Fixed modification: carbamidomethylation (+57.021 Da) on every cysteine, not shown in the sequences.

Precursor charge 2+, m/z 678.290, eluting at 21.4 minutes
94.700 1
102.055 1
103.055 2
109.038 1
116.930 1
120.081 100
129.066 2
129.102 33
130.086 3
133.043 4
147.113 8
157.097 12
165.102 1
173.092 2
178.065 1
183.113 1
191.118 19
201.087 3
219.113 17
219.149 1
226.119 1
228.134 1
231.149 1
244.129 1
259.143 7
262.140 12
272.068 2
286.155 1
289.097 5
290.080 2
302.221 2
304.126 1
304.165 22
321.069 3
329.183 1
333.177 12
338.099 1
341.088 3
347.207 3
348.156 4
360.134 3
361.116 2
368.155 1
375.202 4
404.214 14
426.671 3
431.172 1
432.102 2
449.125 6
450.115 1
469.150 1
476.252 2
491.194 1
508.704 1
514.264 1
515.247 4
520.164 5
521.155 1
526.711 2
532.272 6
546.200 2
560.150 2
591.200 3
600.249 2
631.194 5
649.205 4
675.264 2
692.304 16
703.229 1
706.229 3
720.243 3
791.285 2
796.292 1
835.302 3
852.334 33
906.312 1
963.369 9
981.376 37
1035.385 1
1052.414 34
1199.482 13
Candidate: GVFAECCQAADK, confident
Modifications: only the fixed ones
Monoisotopic mass: 1354.5646 Da
Explained intensity: 87%
Bonds covered: 10 of 11
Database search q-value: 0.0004
Order not fixed by the main ion series: G1-V2
Assigned peaks: 147.113 -> y1 | 262.140 -> y2 | 333.177 -> y3 | 404.214 -> y4 | 532.272 -> y5 | 692.304 -> y6 | 852.334 -> y7 | 426.671 -> y7^2 | 981.376 -> y8 | 491.194 -> y8^2 | 1052.414 -> y9 | 526.711 -> y9^2 | 1199.482 -> y10 | 600.249 -> y10^2 | 157.097 -> b2 | 304.165 -> b3 | 375.202 -> b4 | 130.086 -> y1-NH3 | 244.129 -> y2-H2O | 514.264 -> y5-H2O | 515.247 -> y5-NH3 | 835.302 -> y7-NH3 | 963.369 -> y8-H2O | 1035.385 -> y9-NH3 | 286.155 -> b3-H2O | 129.102 -> a2 | 347.207 -> a4 | 173.092 -> int AE-CO | 191.118 -> int FA-CO | 201.087 -> int AE | 219.113 -> int FA | 272.068 -> int EC-H2O | 289.097 -> int CQ | 290.080 -> int EC | 321.069 -> int CC | 348.156 -> int FAE | 360.134 -> int CQA | 361.116 -> int AEC | 431.172 -> int CQAA | 449.125 -> int CCQ | 520.164 -> int CCQA | 102.055 -> imm. E | 120.081 -> imm. F | 133.043 -> imm. C(cam)

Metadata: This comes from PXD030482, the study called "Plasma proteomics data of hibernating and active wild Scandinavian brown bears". The sample material stems from Ursus arctos arctos. Experimental condition: material: blood plasma (EDTA); extract: 50K MWCO filter permeate. The digestion used trypsin. The fragmentation method was HCD, and the measurements were made on Q Exactive HF.